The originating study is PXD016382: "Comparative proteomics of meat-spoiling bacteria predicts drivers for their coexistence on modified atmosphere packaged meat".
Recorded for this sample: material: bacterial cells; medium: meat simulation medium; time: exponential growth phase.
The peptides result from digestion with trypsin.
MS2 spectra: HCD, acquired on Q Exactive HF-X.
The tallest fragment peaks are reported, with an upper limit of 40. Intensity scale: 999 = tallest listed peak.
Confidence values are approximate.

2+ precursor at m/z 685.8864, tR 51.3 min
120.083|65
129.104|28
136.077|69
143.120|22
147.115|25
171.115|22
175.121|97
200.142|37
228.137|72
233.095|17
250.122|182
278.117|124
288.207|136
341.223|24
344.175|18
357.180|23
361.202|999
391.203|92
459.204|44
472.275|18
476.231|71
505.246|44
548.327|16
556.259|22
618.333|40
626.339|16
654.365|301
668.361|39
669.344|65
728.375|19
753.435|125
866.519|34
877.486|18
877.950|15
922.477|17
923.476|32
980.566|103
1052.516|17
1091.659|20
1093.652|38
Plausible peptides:
#1 NYINIVPPGDIR, probability 99%
PTMs: none
Molecular formula: C62H99N17O18
Monoisotopic mass: 1369.7354 Da
Cleavages seen: 7 of 11
Measured neutral mass: 1369.758 Da
Marked peaks:
654.37	y6
250.12	a2
288.21	y2
753.44	y7
278.12	b2
980.57	y9
175.12	y1
391.20	b3
228.14	internal-IN
136.08	imm. Y
505.25	b4
618.33	b5
1093.65	y10
200.14	internal-IN-CO
866.52	y8
341.22	internal-INI